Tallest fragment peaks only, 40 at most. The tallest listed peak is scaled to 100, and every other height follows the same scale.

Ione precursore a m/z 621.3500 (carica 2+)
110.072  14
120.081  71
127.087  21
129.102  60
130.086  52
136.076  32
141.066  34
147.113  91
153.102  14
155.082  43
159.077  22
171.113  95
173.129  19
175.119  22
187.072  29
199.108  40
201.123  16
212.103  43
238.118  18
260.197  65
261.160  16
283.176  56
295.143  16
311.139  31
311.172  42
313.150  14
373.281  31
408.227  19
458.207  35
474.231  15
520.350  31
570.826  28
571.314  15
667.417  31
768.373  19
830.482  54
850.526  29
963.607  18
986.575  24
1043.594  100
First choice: TPGGVYFFLLK
Confidence: high, 99%
Modified residues: none | Molecular formula: C63H92N12O14 | Error: -0.1 ppm | Intensity explained: 77% | Bond coverage: 10 of 10 | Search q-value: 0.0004 | From protein: Phosphorylated adapter RNA export protein (LOC118266019, A0A2H1VB50) | Protein's organism: Spodoptera frugiperda | Measured neutral mass: 1240.685 Da | Order taken from the database: none
Assigned peaks: 120.081 is immonium F | 127.087 is internal PG-CO | 129.102 is y_1-H2O | 130.086 is y_1-NH3 | 136.076 is immonium Y | 147.113 is y_1 | 155.082 is internal PG | 171.113 is a_2 | 199.108 is b_2 | 212.103 is internal PGG | 238.118 is b_3-H2O | 260.197 is y_2 | 261.160 is internal FL | 295.143 is b_4-H2O | 311.139 is internal YF | 311.172 is internal PGGV | 313.150 is b_4 | 373.281 is y_3 | 408.227 is internal FFL | 458.207 is internal YFF | 520.350 is y_4 | 570.826 is y_10²⁺ | 667.417 is y_5 | 830.482 is y_6 | 986.575 is y_8 | 1043.594 is y_9

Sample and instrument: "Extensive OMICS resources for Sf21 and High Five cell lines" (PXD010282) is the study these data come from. Organisms in this study: Spodoptera frugiperda and Trichoplusia ni. Conditions of this sample: strain: Sf21; material: cells; extract: tryptic peptides, high pH reversed-phase prefractionated; method: MaxQuant Andromeda peak list, HCD FTMS. Digest: trypsin. Fragments with a clear isotope pattern were recalculated as singly charged ions.